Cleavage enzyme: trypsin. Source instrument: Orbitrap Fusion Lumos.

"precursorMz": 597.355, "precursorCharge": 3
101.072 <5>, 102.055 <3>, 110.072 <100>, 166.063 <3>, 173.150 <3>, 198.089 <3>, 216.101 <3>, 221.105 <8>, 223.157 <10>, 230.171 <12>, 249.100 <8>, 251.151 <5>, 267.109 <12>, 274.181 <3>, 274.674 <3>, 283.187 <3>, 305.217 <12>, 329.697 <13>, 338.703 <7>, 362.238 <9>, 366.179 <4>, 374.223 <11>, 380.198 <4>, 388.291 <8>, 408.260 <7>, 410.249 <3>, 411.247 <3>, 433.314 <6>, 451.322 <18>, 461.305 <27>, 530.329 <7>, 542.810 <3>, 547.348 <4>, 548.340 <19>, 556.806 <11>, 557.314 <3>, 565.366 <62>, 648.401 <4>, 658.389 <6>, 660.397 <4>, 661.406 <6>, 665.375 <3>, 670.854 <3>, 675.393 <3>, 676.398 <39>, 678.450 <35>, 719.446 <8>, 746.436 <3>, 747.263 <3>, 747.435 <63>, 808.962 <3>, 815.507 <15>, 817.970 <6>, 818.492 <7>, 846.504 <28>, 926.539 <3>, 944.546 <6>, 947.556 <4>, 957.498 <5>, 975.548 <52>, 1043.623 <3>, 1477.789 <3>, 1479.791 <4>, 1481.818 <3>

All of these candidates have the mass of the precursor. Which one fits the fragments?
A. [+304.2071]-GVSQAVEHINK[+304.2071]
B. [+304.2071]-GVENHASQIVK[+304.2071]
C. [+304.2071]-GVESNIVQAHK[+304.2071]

Choice A ([+304.2071]-GVSQAVEHINK[+304.2071]).

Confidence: confident
Interpreted peaks:
Q immonium: 101.072
E immonium: 102.055
H immonium: 110.072
int SQ-H2O: 198.089
int SQ: 216.101
int HI-CO: 223.157
int EH-H2O: 249.100
int HI: 251.151
int EH: 267.109
y2-NH3++: 274.674
y2++: 283.187
tag ion: 305.217
b1+: 362.238
int VEH: 366.179
int EHI: 380.198
y4++: 408.260
a2+: 433.314
y1+: 451.322
b2+: 461.305
b3-H2O+: 530.329
b3+: 548.340
b8++: 556.806
y2+: 565.366
a4+: 648.401
b4-H2O+: 658.389
y9++: 665.375
b4+: 676.398
y3+: 678.450
b5+: 747.435
y4+: 815.507
b6+: 846.504
y5-H2O+: 926.539
y5+: 944.546
a7+: 947.556
b7+: 975.548
y6+: 1043.623